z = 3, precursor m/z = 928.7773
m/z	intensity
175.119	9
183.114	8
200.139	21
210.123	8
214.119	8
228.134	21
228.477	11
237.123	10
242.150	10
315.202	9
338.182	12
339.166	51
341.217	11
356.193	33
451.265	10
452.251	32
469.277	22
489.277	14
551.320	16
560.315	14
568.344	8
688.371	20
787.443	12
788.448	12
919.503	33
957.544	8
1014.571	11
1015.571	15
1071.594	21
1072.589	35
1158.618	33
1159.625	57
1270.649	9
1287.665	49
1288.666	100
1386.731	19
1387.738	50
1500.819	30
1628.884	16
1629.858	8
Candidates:
#1 AAAMLPTVGEGYGYGPESELSQASAATR: 60%
Assignments:
175.119	9	y1
183.114	8	?
200.139	21	?
210.123	8	?
214.119	8	b3
228.134	21	?
228.477	11	?
237.123	10	?
242.150	10	?
315.202	9	?
338.182	12	?
339.166	51	?
341.217	11	?
356.193	33	?
451.265	10	?
452.251	32	?
469.277	22	?
489.277	14	?
551.320	16	?
560.315	14	?
568.344	8	?
688.371	20	?
787.443	12	?
788.448	12	?
919.503	33	?
957.544	8	?
1014.571	11	?
1015.571	15	?
1071.594	21	?
1072.589	35	?
1158.618	33	?
1159.625	57	?
1270.649	9	?
1287.665	49	?
1288.666	100	?
1386.731	19	?
1387.738	50	?
1500.819	30	?
1628.884	16	?
1629.858	8	?

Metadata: The sample is from Homo sapiens. Sample details: strain: HEK-293T; material: nuclear extract; extract: mNeonGreen-Trap immunoprecipitation. The peptides result from digestion with trypsin. Instrument: Orbitrap Exploris 480, HCD.